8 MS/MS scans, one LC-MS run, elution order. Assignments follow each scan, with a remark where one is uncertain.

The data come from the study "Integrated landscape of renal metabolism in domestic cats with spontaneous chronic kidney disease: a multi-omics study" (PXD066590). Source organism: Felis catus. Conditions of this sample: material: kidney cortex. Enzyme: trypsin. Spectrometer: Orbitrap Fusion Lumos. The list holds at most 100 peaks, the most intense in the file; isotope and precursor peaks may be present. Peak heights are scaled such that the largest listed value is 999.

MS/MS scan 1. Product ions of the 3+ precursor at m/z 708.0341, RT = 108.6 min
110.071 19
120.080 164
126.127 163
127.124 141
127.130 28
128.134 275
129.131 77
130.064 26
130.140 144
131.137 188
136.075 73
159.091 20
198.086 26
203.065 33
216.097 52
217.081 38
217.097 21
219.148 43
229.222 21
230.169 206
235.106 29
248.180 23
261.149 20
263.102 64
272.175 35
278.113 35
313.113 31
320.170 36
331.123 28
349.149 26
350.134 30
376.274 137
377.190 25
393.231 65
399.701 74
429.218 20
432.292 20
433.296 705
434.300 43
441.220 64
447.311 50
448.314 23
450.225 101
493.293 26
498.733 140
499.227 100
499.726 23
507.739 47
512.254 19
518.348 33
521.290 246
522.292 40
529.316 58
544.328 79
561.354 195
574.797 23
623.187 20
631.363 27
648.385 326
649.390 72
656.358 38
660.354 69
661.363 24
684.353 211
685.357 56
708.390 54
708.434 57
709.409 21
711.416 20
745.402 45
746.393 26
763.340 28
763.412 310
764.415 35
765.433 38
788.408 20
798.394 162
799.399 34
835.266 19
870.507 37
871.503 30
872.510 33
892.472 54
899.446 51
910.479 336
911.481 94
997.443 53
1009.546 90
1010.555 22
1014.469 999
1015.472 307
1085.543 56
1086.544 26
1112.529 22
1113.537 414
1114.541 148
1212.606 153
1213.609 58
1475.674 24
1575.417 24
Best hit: [TMT6plex]-YQYNTDVVFDSQGK[TMT6plex]
Probability: 99%
Mods: a TMT 6/10/11-plex tag on the N-terminus and a TMT 6/10/11-plex tag on K14
Error: +1.0 ppm
Intensity explained: 82%
Backbone bonds with an ion: 13 of 13
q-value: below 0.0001
Taxon: Felis catus
Neutral mass: 2121.080 Da
Fragment matches:
mz,ion
1014.469,b6
433.296,y2
1113.537,b7
910.479,y6
648.385,y4
763.412,y5
1015.472,b6 M+1
128.134,tag reporter
521.290,b2
684.353,b3
230.169,tag ion
561.354,y3
131.137,tag reporter
120.080,imm(F)
126.127,tag reporter
798.394,b4
1212.606,b8
1114.541,b7 M+1
130.140,tag reporter
127.124,tag reporter
376.274,y1
911.481,y6 M+1
1009.546,y7
544.328,y3-NH3
129.131,tag reporter
136.075,imm(Y)
649.390,y4 M+1
393.231,b1
263.102,FD internal
1213.609,b8 M+1
685.357,b3 M+1
1085.543,a7
892.472,y6-H2O
997.443,b6-NH3
216.097,NT internal
899.446,b5
745.402,y5-H2O
434.300,y2 M+1
522.292,b2 M+1
217.081,TD internal
656.358,a3
278.113,YN internal
764.415,y5 M+1
799.399,b4 M+1
203.065,DS internal
313.113,NTD-H2O internal
350.134,FDS internal
235.106,FD-CO internal
331.123,NTD internal
127.130,tag reporter
631.363,y4-NH3
493.293,a2
198.086,NT-H2O internal
1086.544,a7 M+1
1010.555,y7 M+1

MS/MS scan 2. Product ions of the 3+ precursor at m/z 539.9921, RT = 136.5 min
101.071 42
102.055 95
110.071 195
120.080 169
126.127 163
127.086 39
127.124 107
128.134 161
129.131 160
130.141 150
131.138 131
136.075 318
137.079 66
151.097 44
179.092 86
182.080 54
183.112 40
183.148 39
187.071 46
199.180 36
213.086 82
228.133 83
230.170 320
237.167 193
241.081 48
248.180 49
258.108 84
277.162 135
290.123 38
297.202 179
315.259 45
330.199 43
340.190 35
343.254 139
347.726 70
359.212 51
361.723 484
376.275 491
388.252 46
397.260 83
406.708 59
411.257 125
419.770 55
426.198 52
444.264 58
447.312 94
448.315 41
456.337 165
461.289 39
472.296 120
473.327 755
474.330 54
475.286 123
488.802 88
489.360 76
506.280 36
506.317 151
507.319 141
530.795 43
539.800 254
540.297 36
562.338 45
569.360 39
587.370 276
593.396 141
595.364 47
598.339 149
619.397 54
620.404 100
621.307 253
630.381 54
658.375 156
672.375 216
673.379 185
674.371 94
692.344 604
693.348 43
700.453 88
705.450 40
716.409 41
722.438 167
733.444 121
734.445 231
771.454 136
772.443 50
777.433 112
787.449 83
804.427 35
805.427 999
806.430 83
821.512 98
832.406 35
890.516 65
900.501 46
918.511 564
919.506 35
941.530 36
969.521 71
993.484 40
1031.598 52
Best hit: [TMT6plex]-EFDALLINPK[TMT6plex]
Probability: 99%
Mods: a TMT 6/10/11-plex tag on the N-terminus and a TMT 6/10/11-plex tag on K10
Error: +0.1 ppm
Intensity explained: 48%
Backbone bonds with an ion: 9 of 9
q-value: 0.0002
Taxon: Felis catus
Neutral mass: 1616.954 Da
Fragment matches:
mz,ion
805.427,b5
473.327,y2
692.344,b4
918.511,b6
376.275,y1
230.170,tag ion
587.370,y3
621.307,b3
237.167,y2^2+
120.080,imm(F)
126.127,tag reporter
128.134,tag reporter
129.131,tag reporter
130.141,tag reporter
131.138,tag reporter
777.433,a5
127.124,tag reporter
102.055,imm(E)
700.453,y4
806.430,b5 M+1
890.516,a6
474.330,y2 M+1
630.381,y9^2+
1031.598,b7
359.212,b1
900.501,b6-H2O
693.348,b4 M+1
569.360,y3-H2O
506.280,b2

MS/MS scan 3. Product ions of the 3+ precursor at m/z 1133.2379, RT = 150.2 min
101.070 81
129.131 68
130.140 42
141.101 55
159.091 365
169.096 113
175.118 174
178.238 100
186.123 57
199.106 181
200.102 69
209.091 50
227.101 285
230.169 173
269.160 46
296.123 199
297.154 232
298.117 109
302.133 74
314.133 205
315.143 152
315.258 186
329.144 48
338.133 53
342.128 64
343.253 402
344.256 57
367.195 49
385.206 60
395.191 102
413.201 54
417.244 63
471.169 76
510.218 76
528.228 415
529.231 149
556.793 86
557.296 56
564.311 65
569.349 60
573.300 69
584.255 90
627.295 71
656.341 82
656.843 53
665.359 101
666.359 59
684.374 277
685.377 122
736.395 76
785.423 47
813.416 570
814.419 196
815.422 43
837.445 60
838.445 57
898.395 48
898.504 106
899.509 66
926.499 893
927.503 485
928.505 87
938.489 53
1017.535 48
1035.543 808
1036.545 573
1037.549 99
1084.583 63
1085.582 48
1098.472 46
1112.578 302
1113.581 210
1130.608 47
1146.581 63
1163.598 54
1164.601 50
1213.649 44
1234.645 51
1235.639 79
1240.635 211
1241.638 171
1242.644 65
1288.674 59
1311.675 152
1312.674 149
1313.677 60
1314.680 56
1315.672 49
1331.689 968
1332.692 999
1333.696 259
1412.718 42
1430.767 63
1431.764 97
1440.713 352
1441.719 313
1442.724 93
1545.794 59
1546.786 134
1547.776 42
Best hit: [TMT6plex]-IPEDEIWQAEPESVDVPAQPTTATFLER
Probability: 99%
Mods: a TMT 6/10/11-plex tag on the N-terminus
Error: -0.3 ppm
Intensity explained: 91%
Backbone bonds with an ion: 22 of 27
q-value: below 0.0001
Taxon: Felis catus
Neutral mass: 3396.692 Da
Fragment matches:
mz,ion
1332.692,y12 M+1
1331.689,y12
926.499,b6
1035.543,y9
1036.545,y9 M+1
813.416,b5
927.503,b6 M+1
528.228,PESVD internal
343.253,b1
159.091,imm(W)
1440.713,b10
1441.719,b10 M+1
1112.578,b7
227.101,PE internal
684.374,b4
1333.696,y12 M+2
297.154,PAQ internal
1240.635,b8
1113.581,b7 M+1
314.133,PES internal
296.123,PES-H2O internal
814.419,b5 M+1
315.258,a1
199.106,PT internal
175.118,y1
230.169,tag ion
1241.638,b8 M+1
315.143,WQ internal
1311.675,b9
529.231,PESVD internal M+1
1312.674,b9 M+1
685.377,b4 M+1
169.096,PA internal
898.504,a6
665.359,y5
1037.549,y9 M+2
1431.764,y13 M+1
1442.724,b10 M+2
584.255,PEDEI internal
928.505,b6 M+2
101.070,imm(Q)
736.395,y6
471.169,PEDE internal
302.133,SVD internal
627.295,PESVDV internal
200.102,QA internal
573.300,y10-H2O^2+
129.131,tag reporter
899.509,a6 M+1
564.311,y4
1242.644,b8 M+2
342.128,PED internal
1146.581,y10-NH3
1084.583,a7
1430.767,y13
417.244,y3
569.349,b3
1313.677,b9 M+2
837.445,y7
1545.794,y14
666.359,y5 M+1
344.256,b1 M+1
838.445,y7 M+1
1314.680,b9 M+3
141.101,PA-CO internal
413.201,PESV internal
1163.598,y10
938.489,y8
1234.645,y11
1164.601,y10 M+1
209.091,PE-H2O internal
1085.582,a7 M+1
1017.535,y9-H2O
329.144,QAE internal
785.423,a5
815.422,b5 M+2
1412.718,a10
130.140,tag reporter

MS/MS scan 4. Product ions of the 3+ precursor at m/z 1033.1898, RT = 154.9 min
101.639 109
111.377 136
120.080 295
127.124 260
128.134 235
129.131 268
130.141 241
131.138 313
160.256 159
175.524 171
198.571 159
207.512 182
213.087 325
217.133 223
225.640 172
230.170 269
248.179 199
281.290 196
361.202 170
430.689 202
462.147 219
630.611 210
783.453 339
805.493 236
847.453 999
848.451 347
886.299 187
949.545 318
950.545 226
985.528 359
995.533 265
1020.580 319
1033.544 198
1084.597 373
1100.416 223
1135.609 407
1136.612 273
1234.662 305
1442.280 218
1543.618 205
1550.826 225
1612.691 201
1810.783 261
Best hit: [TMT6plex]-M[Oxidation]VLSGNPDMTAEGPFAVDAGSGFLLVTR
Probability: 60%
Neutral mass: 3096.548 Da
Fragment matches:
mz,ion
847.453,b6
1135.609,y11
848.451,b6 M+1
783.453,b6-CH4SO
1020.580,y10
949.545,y9
131.138,tag reporter
120.080,imm(F)
1136.612,y11 M+1
230.170,tag ion
129.131,tag reporter
995.533,b8-CH4SO
127.124,tag reporter
130.141,tag reporter
805.493,y7
128.134,tag reporter
950.545,y9 M+1

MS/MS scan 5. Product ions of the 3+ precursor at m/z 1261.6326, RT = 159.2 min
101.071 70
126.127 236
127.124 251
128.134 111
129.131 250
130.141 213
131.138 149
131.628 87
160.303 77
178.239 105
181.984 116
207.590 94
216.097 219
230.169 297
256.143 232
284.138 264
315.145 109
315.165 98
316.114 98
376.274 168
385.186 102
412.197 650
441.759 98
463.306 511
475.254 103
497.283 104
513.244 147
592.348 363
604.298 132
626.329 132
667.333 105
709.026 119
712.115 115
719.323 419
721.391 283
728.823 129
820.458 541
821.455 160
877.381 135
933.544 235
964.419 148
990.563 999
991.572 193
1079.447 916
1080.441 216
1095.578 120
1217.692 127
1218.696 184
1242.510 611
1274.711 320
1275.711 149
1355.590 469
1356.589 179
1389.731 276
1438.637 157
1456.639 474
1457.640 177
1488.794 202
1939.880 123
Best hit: [TMT6plex]-MNEDTGSDYITPWQLSQVVDGGGIGIVEESK[TMT6plex]
Probability: 99%
Mods: a TMT 6/10/11-plex tag on the N-terminus and a TMT 6/10/11-plex tag on K31
Error: -0.1 ppm
Intensity explained: 87%
Backbone bonds with an ion: 20 of 30
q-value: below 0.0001
Taxon: Felis catus
Neutral mass: 3781.876 Da
Fragment matches:
mz,ion
990.563,y7
1079.447,b8
412.197,PWQ internal
1242.510,b9
820.458,y5
463.306,y2
1456.639,b11
1355.590,b10
719.323,b4
592.348,y3
1274.711,y11
230.169,tag ion
721.391,y4
1389.731,y12
284.138,PW internal
127.124,tag reporter
129.131,tag reporter
126.127,tag reporter
933.544,y6
256.143,PW-CO internal
216.097,SQ internal
130.141,tag reporter
1488.794,y13
991.572,y7 M+1
1218.696,y10 M+1
1356.589,b10 M+1
1457.640,b11 M+1
376.274,y1
821.455,y5 M+1
1438.637,b11-H2O
131.138,tag reporter
1275.711,y11 M+1
964.419,b7
513.244,TPWQ internal
877.381,b6
604.298,b3
1217.692,y10
128.134,tag reporter
315.145,WQ internal
475.254,b2
385.186,TPW internal
315.165,SQV internal
101.071,imm(Q)

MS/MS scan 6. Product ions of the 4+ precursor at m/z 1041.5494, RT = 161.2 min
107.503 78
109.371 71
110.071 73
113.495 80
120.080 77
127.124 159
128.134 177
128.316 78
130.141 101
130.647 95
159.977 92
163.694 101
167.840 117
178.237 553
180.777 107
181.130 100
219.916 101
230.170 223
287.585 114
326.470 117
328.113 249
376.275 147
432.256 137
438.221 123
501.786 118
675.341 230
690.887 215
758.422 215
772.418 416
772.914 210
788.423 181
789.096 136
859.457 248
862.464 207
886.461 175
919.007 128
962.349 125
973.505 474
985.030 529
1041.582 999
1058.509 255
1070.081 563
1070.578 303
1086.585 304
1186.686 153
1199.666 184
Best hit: [TMT6plex]-STLLATIQEHGYPTINLGIVGDNPDDLLNALNEGISR
Probability: 90%
Mods: a TMT 6/10/11-plex tag on the N-terminus
Error: -1.5 ppm
Intensity explained: 57%
Backbone bonds with an ion: 12 of 36
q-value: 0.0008
Taxon: Felis catus
Neutral mass: 4162.168 Da
Fragment matches:
mz,ion
1070.081,b18^2+
985.030,b16^2+
973.505,y9
772.418,b12^2+
1086.585,y10
1070.578,b18^2+ M+1
328.113,PDD internal
859.457,y8
675.341,y6
230.170,tag ion
690.887,b11^2+
772.914,b12^2+ M+1
862.464,b14-H2O^2+
1199.666,y11
788.423,y7
128.134,tag reporter
127.124,tag reporter
1186.686,b9
432.256,y4
919.007,b15-H2O^2+
130.141,tag reporter
110.071,imm(H)

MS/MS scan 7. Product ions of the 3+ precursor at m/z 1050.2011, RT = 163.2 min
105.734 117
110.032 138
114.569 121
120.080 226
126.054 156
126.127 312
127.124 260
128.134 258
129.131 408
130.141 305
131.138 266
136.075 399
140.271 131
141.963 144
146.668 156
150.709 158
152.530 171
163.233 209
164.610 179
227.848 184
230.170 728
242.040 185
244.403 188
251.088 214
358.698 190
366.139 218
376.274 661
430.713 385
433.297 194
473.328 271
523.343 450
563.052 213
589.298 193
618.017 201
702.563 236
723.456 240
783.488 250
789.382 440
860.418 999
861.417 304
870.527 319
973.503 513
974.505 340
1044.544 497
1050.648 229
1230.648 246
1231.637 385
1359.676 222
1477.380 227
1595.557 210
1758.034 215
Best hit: [TMT6plex]-EETAEALAAGADIGGFSVGGMDFSLFK[TMT6plex]
Probability: 90%
Mods: a TMT 6/10/11-plex tag on the N-terminus and a TMT 6/10/11-plex tag on K27
Error: -0.8 ppm
Intensity explained: 55%
Backbone bonds with an ion: 10 of 26
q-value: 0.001
Taxon: Felis catus
Neutral mass: 3147.581 Da
Fragment matches:
mz,ion
860.418,b6
230.170,tag ion
376.274,y1
973.503,b7
1044.544,b8
523.343,y2
789.382,b5
129.131,tag reporter
974.505,b7 M+1
870.527,y5
126.127,tag reporter
130.141,tag reporter
861.417,b6 M+1
131.138,tag reporter
127.124,tag reporter
128.134,tag reporter
1230.648,y9
723.456,y4
120.080,imm(F)
589.298,b3

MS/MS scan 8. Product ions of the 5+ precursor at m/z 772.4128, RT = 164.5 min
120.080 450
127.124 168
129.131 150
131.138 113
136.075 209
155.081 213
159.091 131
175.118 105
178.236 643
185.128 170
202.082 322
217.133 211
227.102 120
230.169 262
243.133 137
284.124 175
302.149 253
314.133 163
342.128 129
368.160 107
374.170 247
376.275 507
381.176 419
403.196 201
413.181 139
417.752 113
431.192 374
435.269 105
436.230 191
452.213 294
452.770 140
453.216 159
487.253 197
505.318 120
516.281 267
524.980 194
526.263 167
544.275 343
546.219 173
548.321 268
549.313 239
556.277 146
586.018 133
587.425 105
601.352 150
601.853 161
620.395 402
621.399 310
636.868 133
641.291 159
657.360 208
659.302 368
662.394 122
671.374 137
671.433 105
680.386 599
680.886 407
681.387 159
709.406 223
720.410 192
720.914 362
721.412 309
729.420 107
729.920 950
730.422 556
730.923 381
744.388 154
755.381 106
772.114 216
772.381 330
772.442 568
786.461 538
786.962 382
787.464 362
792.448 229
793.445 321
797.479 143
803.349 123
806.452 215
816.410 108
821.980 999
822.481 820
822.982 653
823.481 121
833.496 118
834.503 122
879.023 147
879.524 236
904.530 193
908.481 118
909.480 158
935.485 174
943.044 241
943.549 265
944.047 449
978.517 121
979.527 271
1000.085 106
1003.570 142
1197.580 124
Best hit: [TMT6plex]-K[TMT6plex]PPTFGDASVIALELLNSGYEFDEGSIIFNR
Probability: 99%
Mods: a TMT 6/10/11-plex tag on the N-terminus and a TMT 6/10/11-plex tag on K1
Error: -0.4 ppm
Intensity explained: 47%
Backbone bonds with an ion: 15 of 30
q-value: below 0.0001
Taxon: Felis catus
Neutral mass: 3857.028 Da
Fragment matches:
mz,ion
821.980,b12^2+
729.920,b10^2+
822.481,b12^2+ M+1
822.982,b12^2+ M+2
680.386,b9^2+
730.422,b10^2+ M+1
786.461,b11^2+
120.080,imm(F)
944.047,b14^2+ M+2
680.886,b9^2+ M+1
786.962,b11^2+ M+1
730.923,b10^2+ M+2
720.914,b10-H2O^2+
787.464,b11^2+ M+2
721.412,b10-H2O^2+ M+1
943.549,b14^2+ M+1
230.169,tag ion
943.044,b14^2+
549.313,y4
806.452,y7
136.075,imm(Y)
403.196,PTFG internal
436.230,y3
935.485,y8
127.124,tag reporter
601.853,b7^2+ M+1
681.387,b9^2+ M+2
601.352,b7^2+
129.131,tag reporter
671.374,b9-H2O^2+
636.868,b8^2+
1197.580,y10
662.394,y5
823.481,b12^2+ M+3
131.138,tag reporter
175.118,y1
587.425,b1